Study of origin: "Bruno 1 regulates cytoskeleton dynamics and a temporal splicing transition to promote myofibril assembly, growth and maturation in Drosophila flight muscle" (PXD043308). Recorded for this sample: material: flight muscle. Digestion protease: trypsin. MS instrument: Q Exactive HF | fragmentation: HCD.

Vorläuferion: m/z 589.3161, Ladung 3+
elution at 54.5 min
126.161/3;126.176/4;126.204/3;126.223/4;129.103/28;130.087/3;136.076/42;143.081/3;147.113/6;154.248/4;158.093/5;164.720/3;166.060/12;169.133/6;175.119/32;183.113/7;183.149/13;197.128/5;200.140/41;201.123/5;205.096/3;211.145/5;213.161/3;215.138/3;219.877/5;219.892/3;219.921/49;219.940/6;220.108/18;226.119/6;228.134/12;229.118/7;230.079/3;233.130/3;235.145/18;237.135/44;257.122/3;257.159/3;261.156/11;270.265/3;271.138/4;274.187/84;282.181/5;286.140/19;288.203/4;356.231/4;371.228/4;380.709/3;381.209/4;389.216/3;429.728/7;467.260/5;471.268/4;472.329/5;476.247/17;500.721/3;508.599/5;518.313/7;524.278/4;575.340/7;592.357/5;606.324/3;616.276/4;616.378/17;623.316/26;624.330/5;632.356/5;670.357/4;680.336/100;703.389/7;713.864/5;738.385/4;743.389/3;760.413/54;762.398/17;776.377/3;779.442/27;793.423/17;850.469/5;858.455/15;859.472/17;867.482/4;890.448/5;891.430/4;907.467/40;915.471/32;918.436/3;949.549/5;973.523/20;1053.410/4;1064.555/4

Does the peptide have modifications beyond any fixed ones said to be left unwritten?
No, none.

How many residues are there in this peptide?
Residue count: 17.

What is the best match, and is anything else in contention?
1. VHPLAGQGVNLGFSDVR [very high]

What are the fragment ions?
680.336 (y(6)); 274.187 (y(2)); 760.413 (b(8)); 237.135 (b(2)); 200.140 (internal NL-CO); 907.467 (y(8)); 175.119 (y(1)); 623.316 (y(5)); 973.523 (b(10)); 793.423 (y(7)); 859.472 (b(9)); 476.247 (y(4)); 183.149 (internal PL-CO); 228.134 (internal NL); 518.313 (b(5)); 703.389 (b(7)); 890.448 (y(8)-NH3); 282.181 (internal PLA); 467.260 (internal PLAGQ); 158.093 (y(1)-NH3); 211.145 (internal PL); 389.216 (y(3)); 257.159 (y(2)-NH3); 215.138 (b(4)-H2O^2); 743.389 (b(8)-NH3); 380.709 (b(8)^2); 205.096 (internal GF)

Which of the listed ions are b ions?
b2, b5, b7, b8, b9 and b10.